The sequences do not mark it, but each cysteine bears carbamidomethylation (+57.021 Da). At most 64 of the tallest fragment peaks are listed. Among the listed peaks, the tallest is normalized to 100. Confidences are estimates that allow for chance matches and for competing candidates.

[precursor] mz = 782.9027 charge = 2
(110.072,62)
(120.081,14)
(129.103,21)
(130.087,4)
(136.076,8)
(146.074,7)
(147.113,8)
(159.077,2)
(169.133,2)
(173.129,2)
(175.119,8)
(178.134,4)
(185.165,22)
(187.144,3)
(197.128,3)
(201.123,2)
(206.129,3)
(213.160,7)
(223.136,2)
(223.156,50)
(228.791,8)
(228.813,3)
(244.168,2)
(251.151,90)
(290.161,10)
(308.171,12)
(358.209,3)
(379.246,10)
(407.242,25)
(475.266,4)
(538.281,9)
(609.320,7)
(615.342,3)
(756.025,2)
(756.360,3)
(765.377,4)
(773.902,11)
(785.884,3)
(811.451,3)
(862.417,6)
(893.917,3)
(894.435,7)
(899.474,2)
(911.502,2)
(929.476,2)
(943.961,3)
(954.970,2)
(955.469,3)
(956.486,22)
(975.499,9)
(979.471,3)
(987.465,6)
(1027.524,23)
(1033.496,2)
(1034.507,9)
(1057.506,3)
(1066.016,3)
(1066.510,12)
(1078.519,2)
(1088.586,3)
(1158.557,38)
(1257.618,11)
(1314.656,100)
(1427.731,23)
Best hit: HLGVMAGDIYSVFR
Reliability: very high
Modifications: none; Precursor mass error: +2.6 ppm; Intensity explained: 72%; Backbone bonds with an ion: 9 of 13; Protein's organism: Mus musculus; Neutral mass: 1563.791 Da
Peak identities: 175.119 -> y1 +R; 899.474 -> y7; 956.486 -> y8 +G; 1027.524 -> y9 +A; 1158.557 -> y10 +M; 1257.618 -> y11 +V; 1314.656 -> y12 +G; 1427.731 -> y13 +L; 251.151 -> b2 +HL; 308.171 -> b3 +G; 407.242 -> b4 +V; 538.281 -> b5 +M; 609.320 -> b6 +A; 1057.506 -> b10; 290.161 -> b3-H2O; 223.156 -> a2; 379.246 -> a4; 773.902 -> precursor-H2O++; 110.072 -> Imm-H; 120.081 -> Imm-F; 136.076 -> Imm-Y

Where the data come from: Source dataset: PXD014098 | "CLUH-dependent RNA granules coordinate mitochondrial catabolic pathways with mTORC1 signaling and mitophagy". The sample material stems from Mus musculus. Recorded for this sample: material: primary hepatocytes; genotype: liver-specific Cluh knockout. Protease for the digest: trypsin. Mass spectrometer: Q Exactive. Fragmentation method: HCD.